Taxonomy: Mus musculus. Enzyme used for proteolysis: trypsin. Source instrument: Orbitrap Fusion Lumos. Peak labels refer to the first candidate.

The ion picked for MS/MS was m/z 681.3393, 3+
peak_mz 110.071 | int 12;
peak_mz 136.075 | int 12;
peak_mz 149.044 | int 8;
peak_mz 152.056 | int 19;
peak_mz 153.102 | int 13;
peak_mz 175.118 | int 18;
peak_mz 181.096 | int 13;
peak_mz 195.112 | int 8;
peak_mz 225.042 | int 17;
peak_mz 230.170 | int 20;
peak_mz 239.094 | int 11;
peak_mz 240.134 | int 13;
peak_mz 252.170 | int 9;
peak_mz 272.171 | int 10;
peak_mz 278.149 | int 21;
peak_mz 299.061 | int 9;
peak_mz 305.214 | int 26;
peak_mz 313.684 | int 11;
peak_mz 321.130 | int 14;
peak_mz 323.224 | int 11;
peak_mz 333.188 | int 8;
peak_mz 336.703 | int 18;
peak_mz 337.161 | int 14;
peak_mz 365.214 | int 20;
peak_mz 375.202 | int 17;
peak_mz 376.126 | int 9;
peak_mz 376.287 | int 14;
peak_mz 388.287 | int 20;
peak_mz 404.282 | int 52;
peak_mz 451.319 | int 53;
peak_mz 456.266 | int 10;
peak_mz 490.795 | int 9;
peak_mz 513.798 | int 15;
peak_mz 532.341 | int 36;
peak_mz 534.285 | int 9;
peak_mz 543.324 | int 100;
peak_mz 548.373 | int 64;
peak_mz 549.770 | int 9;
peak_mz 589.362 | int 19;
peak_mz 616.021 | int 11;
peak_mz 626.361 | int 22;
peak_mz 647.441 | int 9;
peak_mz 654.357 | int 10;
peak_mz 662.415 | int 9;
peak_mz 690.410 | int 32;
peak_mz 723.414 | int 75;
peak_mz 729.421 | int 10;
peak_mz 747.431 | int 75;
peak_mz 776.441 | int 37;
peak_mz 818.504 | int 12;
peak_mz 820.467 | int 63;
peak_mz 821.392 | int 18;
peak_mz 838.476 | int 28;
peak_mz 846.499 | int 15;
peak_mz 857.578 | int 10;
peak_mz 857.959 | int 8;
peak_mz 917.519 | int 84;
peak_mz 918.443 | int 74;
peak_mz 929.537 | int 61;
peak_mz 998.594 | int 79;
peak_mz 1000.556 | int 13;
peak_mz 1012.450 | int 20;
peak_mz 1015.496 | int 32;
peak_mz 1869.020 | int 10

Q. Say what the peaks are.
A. 543.324 = y5; 917.519 = y9-H3PO4; 723.414 = y7-H3PO4; 747.431 = b5; 918.443 = y8; 820.467 = y8-H3PO4; 929.537 = b7-H3PO4; 404.282 = b1; 532.341 = b2; 1015.496 = y9; 690.410 = b4; 305.214 = intact tag; 626.361 = y6-H3PO4; 589.362 = b3; 821.392 = y7; 175.118 = y1; 846.499 = b6; 376.287 = a1; 818.504 = a6; 313.684 = y6-H3PO4^2; 729.421 = b5-H2O; 549.770 = y10-H3PO4^2; 662.415 = a4; 376.126 = internal-T[Phospho]PP; 333.188 = y3; 195.112 = internal-PP

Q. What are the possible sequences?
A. [TMTpro]-VQGTGVT[Phospho]PPPT[Phospho]PLGTR, probability 0.99

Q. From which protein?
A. Pyridoxal-dependent decarboxylase domain-containing protein 1 (Pdxdc1, Q99K01), residues 681 to 696.

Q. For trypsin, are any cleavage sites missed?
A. Missed cleavages: none.

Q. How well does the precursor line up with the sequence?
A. -0.5 ppm, based on a calculated m/z of 681.3396.